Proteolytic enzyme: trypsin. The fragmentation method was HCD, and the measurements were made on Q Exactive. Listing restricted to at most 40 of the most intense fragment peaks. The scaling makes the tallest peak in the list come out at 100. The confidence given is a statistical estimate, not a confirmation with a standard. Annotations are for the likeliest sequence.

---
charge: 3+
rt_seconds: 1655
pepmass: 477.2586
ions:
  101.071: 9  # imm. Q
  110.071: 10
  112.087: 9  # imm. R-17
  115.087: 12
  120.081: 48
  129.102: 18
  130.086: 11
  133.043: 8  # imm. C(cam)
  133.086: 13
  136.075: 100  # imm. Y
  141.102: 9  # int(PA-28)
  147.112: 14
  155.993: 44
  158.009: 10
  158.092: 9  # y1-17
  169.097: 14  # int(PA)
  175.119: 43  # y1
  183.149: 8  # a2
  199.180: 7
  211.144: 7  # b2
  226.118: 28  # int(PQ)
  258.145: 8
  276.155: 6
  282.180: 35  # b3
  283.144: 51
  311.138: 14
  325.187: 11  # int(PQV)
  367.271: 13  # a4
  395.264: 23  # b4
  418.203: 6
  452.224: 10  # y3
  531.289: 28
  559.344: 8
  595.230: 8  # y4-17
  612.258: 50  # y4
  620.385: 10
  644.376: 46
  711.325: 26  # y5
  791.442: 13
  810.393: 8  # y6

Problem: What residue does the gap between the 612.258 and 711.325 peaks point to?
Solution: Gap 99.067: valine (V), residue mass 99.068.

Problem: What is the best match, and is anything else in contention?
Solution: LPALPQVVC(+57.02)NYR (0.99)

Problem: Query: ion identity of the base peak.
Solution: The peak at m/z 136.075 is imm. Y: the immonium ion of tyrosine.

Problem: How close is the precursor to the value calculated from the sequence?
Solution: By calculation the m/z is 477.2589, which means an error of -0.5 ppm.